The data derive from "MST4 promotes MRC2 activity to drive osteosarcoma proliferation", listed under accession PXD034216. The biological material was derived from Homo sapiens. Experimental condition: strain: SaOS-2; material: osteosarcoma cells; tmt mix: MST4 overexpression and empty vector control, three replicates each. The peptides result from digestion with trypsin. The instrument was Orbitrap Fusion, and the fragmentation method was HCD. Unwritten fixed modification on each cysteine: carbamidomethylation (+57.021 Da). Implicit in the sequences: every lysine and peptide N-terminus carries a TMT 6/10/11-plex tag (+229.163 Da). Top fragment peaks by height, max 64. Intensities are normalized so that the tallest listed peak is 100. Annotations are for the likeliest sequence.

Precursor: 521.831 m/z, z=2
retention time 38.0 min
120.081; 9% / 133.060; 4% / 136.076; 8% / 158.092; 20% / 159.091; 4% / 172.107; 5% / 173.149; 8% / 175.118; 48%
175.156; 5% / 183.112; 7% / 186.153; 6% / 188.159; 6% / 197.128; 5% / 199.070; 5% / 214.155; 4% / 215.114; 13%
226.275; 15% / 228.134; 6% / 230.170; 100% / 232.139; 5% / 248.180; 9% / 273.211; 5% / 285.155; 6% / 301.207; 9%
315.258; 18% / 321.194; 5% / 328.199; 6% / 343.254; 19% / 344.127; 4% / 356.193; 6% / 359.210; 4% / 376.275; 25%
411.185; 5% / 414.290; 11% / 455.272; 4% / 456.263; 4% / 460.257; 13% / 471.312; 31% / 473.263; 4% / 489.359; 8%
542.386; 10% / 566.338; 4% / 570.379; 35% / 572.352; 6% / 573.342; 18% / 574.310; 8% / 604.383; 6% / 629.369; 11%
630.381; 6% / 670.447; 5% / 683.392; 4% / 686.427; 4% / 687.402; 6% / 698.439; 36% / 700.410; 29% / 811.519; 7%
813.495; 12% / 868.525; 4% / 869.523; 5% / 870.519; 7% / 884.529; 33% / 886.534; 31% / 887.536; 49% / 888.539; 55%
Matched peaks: y1 175.118, y2 232.139, y5 572.352, y6 629.369, y7 700.410, b1 343.254, b2 414.290, b3 471.312, b4 570.379, b5 698.439, b6 811.519, y1-NH3 158.092, y2-NH3 215.114, y3-NH3 328.199, y4-H2O 455.272, y4-NH3 456.263, y7-NH3 683.392, a1 315.258, a4 542.386, a5 670.447, internal-AGV 228.134, internal-GVQ 285.155, internal-AGVQ 356.193, whole tag 230.170
Match: LAGVQLGR
Chance of being right: 99%
Modified residues: only the fixed ones
Formula: C43[13C]4H84N13[15N]O12
Monoisotopic mass: 1041.6498 Da
Bond coverage: 7 of 7
Protein's organism: Homo sapiens
Precursor neutral mass: 1041.647 Da
Order not fixed by the main ion series: none